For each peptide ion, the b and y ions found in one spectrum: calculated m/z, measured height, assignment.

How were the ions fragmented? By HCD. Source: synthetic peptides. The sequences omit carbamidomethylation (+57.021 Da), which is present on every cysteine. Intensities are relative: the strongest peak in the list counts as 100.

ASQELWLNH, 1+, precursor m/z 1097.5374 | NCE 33
156.08 66 y_1
270.12 100 y_2
287.14 15 b_3
383.20 72 y_3
416.18 82 b_4
529.26 68 b_5
569.28 69 y_4
682.37 21 y_5
715.34 66 b_6
811.41 11 y_6
828.43 47 b_7

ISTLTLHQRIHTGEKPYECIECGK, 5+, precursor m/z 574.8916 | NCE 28
147.11 16 y_1
201.12 85 b_2
204.13 16 y_2
302.17 7 b_3
364.16 29 y_3
493.21 18 y_4
578.24 14 y_9++
606.29 26 y_5
642.29 8 y_10++
659.65 15 y_16+++
702.33 52 y_17+++
735.32 20 y_12++
748.02 94 y_18+++
755.72 12 b_19+++
766.32 30 y_6
785.72 31 y_19+++
785.85 19 y_13++
819.40 100 y_20+++
854.38 13 y_14++
857.09 46 y_21+++
895.36 19 y_7
1155.48 9 y_9

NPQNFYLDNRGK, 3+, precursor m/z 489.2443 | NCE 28
147.11 13 y_1
204.13 4 y_2
212.10 4 b_2
237.64 46 y_4++
295.16 19 y_5++
340.16 6 b_3
351.70 36 y_6++
433.23 41 y_7++
454.20 6 b_4
474.28 44 y_4
506.76 32 y_8++
563.79 100 y_9++
589.31 91 y_5
601.27 23 b_5
627.81 41 y_10++
676.34 61 y_11++
702.39 65 y_6
764.34 6 b_6
865.45 21 y_7
1012.52 5 y_8
1126.56 5 y_9

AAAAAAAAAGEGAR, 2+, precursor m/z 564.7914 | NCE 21
143.08 11 b_2
175.12 6 y_1
214.12 28 b_3
285.16 55 b_4
303.18 16 y_3
356.19 79 b_5
427.23 74 b_6
432.22 11 y_4
458.24 8 y_11++
489.24 83 y_5
493.75 18 y_12++
498.27 72 b_7
560.28 77 y_6
569.30 62 b_8
631.32 100 y_7
640.34 44 b_9
697.36 7 b_10
702.35 97 y_8
773.39 93 y_9
826.41 8 b_11
844.43 64 y_10
915.46 19 y_11
986.50 7 y_12

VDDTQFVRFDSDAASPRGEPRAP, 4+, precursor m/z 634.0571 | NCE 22
116.07 3 y_1
187.11 11 y_2
215.10 27 b_2
330.13 6 b_3
431.18 4 b_4
440.26 4 y_4
481.24 4 b_8++
554.80 4 y_11++
559.24 3 b_5
576.95 18 y_16+++
609.97 12 y_17+++
655.83 12 y_13++
659.00 24 y_18+++
701.68 20 y_19+++
706.30 4 b_6
713.34 3 y_14++
735.37 18 y_20+++
773.71 100 y_21+++
786.87 6 y_15++
805.37 2 b_7
806.72 5 b_22+++
812.05 79 y_22+++